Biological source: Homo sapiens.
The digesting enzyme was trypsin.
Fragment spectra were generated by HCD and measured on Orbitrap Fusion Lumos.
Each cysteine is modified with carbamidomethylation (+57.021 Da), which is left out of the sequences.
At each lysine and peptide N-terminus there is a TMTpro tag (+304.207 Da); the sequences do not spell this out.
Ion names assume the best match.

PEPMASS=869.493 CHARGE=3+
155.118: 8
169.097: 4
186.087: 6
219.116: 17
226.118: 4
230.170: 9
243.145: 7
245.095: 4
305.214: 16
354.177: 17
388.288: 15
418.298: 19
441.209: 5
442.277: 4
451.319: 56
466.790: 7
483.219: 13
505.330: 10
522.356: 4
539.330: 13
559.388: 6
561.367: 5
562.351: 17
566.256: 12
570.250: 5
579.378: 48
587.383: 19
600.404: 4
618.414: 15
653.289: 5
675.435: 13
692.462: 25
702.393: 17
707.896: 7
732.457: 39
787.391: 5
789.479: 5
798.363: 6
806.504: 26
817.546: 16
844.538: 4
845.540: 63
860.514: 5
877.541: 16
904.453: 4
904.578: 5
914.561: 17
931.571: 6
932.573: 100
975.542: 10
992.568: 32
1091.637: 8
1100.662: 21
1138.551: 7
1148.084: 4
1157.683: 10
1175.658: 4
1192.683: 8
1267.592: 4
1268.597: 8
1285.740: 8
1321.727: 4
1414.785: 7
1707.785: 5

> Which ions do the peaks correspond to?
932.573 [b7], 845.540 [b6], 451.319 [y1], 579.378 [y2], 732.457 [b5], 992.568 [y6], 806.504 [y4], 692.462 [y3], 1100.662 [b9], 418.298 [b1], 562.351 [y2-17], 354.177 [int(PAGQ)], 914.561 [b7-18], 305.214 [whole tag], 817.546 [a6], 877.541 [y5], 618.414 [b3], 483.219 [int(PAGQE)], 675.435 [b4], 505.330 [b2], 1157.683 [b10], 975.542 [y6-17], 1285.740 [b11], 1192.683 [y8], 1091.637 [y7], 1414.785 [b12], 186.087 [int(GQ)], 904.578 [a7], 561.367 [y2-18], 789.479 [y4-17], 860.514 [y5-17], 226.118 [int(PAG)], 600.404 [b3-18], 1175.658 [y8-17], 1321.727 [y9], 169.097 [int(PA)]

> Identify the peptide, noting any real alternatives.
LSLGGISPAGQETVDANLQK, 0.99

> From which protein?
Metaxin-3 (MTX3, Q5HYI7), residues 243 to 262.